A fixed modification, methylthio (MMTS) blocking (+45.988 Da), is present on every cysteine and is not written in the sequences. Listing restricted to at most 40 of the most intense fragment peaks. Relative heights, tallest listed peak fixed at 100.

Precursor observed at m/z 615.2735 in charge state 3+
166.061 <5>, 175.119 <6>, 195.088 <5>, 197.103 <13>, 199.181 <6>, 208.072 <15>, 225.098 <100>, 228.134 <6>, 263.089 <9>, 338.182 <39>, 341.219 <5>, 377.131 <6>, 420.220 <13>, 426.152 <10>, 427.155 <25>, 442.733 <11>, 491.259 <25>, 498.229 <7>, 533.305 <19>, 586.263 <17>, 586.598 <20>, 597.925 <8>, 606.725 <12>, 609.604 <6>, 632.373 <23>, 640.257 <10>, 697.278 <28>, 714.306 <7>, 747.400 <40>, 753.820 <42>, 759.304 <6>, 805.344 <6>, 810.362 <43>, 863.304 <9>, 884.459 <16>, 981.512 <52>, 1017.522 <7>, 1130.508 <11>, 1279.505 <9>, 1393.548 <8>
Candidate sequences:
* SHLLNCCPHDVLSGTR - 99%
Modified residues: only the fixed ones
Chemical formula: C74H122N24O23S4
Monoisotopic mass: 1842.7998 Da
Error: -0.6 ppm
Share of listed intensity explained: 85%
Protein: Putative RNA-binding protein Luc7-like 2 (Luc7l2, Q7TNC4)
Position in protein: 38-53
Species: Mus musculus
Ion assignments: y1 175.119; a2 197.103; b2 225.098; int. LN 228.134; b3 338.182; int. LLN 341.219; int. LNC 377.131; y4 420.220; y8++ 442.733; y9++ 491.259; y5 533.305; y15+++ 586.263; y15+++ isotope 586.598; b10++ 606.725; precursor-NH3+++ 609.604; y6 632.373; y11++ 640.257; y12++ 697.278; b6 714.306; y7 747.400; y13++ 753.820; y14++ 810.362; b7 863.304; y8 884.459; y9 981.512; y10 1130.508; y11 1279.505; y12 1393.548

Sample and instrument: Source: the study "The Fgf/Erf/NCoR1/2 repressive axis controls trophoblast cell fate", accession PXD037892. Source species: Mus musculus. Conditions of this sample: strain: TSGFP trophoblast stem cell line; material: trophoblast stem cells; genotype: Tbl1x-3xFlag overexpression; treatment: PD0325901; dose: 3 µM; extract: anti-FLAG co-immunoprecipitation of nuclear extract, on-bead digest; method: Orbitrap Fusion Lumos. Enzyme: trypsin. Fragmentation was done with HCD.